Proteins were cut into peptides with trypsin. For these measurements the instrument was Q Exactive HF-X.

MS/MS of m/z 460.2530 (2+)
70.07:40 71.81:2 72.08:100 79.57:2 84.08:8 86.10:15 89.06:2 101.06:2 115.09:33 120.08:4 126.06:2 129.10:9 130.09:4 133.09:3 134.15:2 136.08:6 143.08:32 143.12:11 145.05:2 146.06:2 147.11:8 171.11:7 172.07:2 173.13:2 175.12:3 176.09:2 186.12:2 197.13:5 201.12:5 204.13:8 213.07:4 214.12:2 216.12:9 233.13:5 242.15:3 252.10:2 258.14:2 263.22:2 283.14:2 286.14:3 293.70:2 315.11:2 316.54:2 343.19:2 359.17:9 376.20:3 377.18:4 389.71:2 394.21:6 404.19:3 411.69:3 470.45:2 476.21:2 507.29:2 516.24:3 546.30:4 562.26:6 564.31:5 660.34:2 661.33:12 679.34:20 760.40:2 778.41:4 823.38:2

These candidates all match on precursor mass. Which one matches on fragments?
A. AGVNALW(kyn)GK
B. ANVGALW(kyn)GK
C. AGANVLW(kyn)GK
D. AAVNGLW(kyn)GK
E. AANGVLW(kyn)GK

Answer: D

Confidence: highly likely
Labelled peaks: 72.08 [Imm-V] | 115.09 [a2] | 143.08 [b2] | 86.10 [Imm-L/I] | 661.33 [y6-NH3] | 143.12 [internal-AV-CO] | 129.10 [y1-H2O] | 84.08 [Imm-K-NH3] | 147.11 [y1] | 204.13 [y2] | 171.11 [internal-AV] | 394.21 [y3] | 564.31 [y5] | 130.09 [y1-NH3] | 377.18 [y3-NH3] | 242.15 [b3] | 376.20 [y3-H2O] | 172.07 [internal-NG] | 186.12 [y2-H2O] | 760.40 [y7-NH3] | 214.12 [internal-VN] | 507.29 [y4]